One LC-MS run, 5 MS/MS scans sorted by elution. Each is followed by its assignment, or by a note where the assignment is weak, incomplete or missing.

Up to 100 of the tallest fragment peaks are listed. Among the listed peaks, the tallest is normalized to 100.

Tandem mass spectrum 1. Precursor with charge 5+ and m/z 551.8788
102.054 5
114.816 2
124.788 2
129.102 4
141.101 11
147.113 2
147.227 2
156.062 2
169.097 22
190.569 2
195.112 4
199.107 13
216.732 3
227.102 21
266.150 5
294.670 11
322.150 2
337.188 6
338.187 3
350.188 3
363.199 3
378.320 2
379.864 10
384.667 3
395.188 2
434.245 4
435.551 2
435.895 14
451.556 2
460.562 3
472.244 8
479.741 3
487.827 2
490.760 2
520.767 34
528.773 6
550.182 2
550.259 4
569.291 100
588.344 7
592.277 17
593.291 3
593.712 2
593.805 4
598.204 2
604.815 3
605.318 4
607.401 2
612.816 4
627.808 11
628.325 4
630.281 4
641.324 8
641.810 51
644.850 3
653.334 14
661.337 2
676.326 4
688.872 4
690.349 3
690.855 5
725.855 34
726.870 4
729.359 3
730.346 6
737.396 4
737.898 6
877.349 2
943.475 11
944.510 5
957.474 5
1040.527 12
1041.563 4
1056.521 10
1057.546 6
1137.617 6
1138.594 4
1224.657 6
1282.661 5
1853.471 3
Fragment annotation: 147.113 (y1+) | 588.344 (y5+) | 294.670 (y5++) | 943.475 (y8+) | 472.244 (y8++) | 1040.527 (y9+) | 520.767 (y9++) | 569.291 (y10++) | 379.864 (y10+++) | 604.815 (y11++) | 653.334 (y12++) | 435.895 (y12+++) | 737.396 (y14++) | 227.102 (b2+) | 592.277 (b10++) | 395.188 (b10+++) | 641.810 (b11++) | 690.349 (b12++) | 460.562 (b12+++) | 725.855 (b13++) | 129.102 (y1-H2O+) | 350.188 (y6-H2O++) | 199.107 (a2+) | 141.101 (int PA-CO) | 169.097 (int PA) | 195.112 (int PP) | 266.150 (int PAP) | 337.188 (int PAPA) | 102.054 (imm(E)) | 737.898 (y14++ M+1)
Candidate: PEPTKKEEN[Deamidated]EVPAPAPPPEEPSKEK, good, 90%
Organism: Homo sapiens | Measured neutral mass: 2754.358 Da

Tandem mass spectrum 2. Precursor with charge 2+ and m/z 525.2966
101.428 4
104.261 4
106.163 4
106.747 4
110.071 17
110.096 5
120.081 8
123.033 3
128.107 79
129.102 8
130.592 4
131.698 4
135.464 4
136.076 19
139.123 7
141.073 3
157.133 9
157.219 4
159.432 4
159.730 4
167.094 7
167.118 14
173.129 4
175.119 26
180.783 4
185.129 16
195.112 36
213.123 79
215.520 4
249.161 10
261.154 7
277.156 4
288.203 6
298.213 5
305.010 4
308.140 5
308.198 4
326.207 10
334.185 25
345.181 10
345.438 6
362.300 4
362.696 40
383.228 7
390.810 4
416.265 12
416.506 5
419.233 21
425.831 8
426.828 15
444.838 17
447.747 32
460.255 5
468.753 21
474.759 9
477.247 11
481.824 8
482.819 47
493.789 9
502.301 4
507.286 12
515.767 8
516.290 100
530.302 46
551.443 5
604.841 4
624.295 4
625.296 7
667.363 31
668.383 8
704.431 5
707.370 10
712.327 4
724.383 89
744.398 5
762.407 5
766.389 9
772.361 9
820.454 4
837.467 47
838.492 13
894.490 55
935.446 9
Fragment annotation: 175.119 (y1+) | 288.203 (y2+) | 416.265 (y3+) | 530.302 (y4+) | 667.363 (y5+) | 334.185 (y5++) | 724.383 (y6+) | 362.696 (y6++) | 837.467 (y7+) | 419.233 (y7++) | 894.490 (y8+) | 447.747 (y8++) | 213.123 (b2+) | 326.207 (b3+) | 383.228 (b4+) | 195.112 (b2-H2O+) | 308.198 (b3-H2O+) | 128.107 (a1+) | 185.129 (a2+) | 298.213 (a3+) | 516.290 (precursor-H2O++) | 110.071 (imm(H))
Candidate: [Acetyl]-LGLGHNQIR, firm, 99%
Organism: Homo sapiens | Measured neutral mass: 1048.579 Da

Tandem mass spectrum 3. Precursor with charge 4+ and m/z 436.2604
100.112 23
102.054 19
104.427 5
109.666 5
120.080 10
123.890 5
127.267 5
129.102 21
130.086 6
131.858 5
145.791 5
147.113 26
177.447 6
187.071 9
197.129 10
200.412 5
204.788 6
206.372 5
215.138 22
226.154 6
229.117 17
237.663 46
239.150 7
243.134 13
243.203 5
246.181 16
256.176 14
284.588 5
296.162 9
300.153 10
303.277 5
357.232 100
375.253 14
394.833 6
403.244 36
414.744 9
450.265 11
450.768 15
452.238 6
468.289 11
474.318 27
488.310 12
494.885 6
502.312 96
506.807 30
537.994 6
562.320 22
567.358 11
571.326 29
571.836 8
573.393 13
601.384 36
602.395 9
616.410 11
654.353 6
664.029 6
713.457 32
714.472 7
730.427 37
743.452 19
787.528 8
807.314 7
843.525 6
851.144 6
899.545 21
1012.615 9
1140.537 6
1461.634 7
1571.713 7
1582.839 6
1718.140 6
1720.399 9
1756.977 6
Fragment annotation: 147.113 (y1+) | 246.181 (y2+) | 488.310 (y4+) | 616.410 (y5+) | 713.457 (y6+) | 357.232 (y6++) | 414.744 (y7++) | 450.265 (y8++) | 1012.615 (y9+) | 506.807 (y9++) | 571.326 (y10++) | 256.176 (b2+) | 403.244 (b3+) | 502.312 (b4+) | 601.384 (b5+) | 730.427 (b6+) | 843.525 (b7+) | 129.102 (y1-H2O+) | 130.086 (y1-NH3+) | 562.320 (y10-H2O++) | 239.150 (b2-NH3+) | 120.080 (b2-NH3++) | 375.253 (a3+) | 474.318 (a4+) | 187.071 (int AD) | 215.138 (int EL-CO) | 226.154 (int PK) | 229.117 (int VE) | 243.134 (int EL) | 102.054 (imm(E))
Candidate: VRFVVELADPKLEVK, firm, 99%
Organism: Homo sapiens | Measured neutral mass: 1741.012 Da

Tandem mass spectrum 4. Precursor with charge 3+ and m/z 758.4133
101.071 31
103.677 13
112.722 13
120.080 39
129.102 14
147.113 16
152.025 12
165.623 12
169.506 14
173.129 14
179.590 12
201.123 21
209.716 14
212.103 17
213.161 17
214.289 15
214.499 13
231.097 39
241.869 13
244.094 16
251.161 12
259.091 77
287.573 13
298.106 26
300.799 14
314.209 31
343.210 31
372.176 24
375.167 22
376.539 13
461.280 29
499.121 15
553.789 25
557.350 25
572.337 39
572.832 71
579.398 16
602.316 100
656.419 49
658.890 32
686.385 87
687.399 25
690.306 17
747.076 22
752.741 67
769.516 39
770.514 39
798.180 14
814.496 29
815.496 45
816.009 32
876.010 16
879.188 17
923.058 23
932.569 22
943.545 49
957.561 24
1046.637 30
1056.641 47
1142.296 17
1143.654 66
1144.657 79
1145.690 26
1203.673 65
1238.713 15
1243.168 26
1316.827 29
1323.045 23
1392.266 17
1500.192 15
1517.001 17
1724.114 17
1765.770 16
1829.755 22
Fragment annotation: 147.113 (y1+) | 461.280 (y5+) | 686.385 (y7+) | 1203.673 (y11+) | 658.890 (y12++) | 815.496 (y15++) | 244.094 (b2+) | 129.102 (y1-H2O+) | 298.106 (b3-NH3+) | 752.741 (precursor-NH3+++) | 101.071 (imm(Q)) | 120.080 (imm(F))
Candidate: Q[Deamidated]NANSQLSILFIEKPQGGTVK, tentative, 45%; else QN[Deamidated]ANSQLSILFIEKPQGGTVK, speculative, 35%; else QNANSQLSILFIEKPQGGTVK picked at isotope +1, speculative, 10%
Organism: Homo sapiens | Measured neutral mass: 2272.218 Da

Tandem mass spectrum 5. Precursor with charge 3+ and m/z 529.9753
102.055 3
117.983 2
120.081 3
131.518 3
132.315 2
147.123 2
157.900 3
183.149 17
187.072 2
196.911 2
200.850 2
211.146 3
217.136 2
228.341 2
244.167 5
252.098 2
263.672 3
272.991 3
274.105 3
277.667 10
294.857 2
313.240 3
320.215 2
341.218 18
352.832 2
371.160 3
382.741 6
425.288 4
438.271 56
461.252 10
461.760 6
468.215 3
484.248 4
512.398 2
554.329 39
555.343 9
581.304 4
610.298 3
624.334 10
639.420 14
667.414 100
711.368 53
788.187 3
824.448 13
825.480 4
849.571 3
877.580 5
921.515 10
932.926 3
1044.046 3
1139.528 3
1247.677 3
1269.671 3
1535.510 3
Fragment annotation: 244.167 (y2+) | 341.218 (y3+) | 438.271 (y4+) | 624.334 (y6+) | 711.368 (y7+) | 824.448 (y8+) | 921.515 (y9+) | 461.252 (y9++) | 425.288 (b3+) | 554.329 (b4+) | 277.667 (b4++) | 667.414 (b5+) | 382.741 (b6++) | 1247.677 (b11+) | 639.420 (a5+) | 183.149 (int IP-CO) | 187.072 (int GE) | 211.146 (int IP) | 274.105 (int SGE) | 102.055 (imm(E))
Candidate: [Acetyl]-LRLEIPISGEPPPK, firm, 99%
Organism: Homo sapiens | Measured neutral mass: 1586.904 Da

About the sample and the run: Organism of origin: Homo sapiens. The protease used was trypsin. Fragmentation was done with HCD.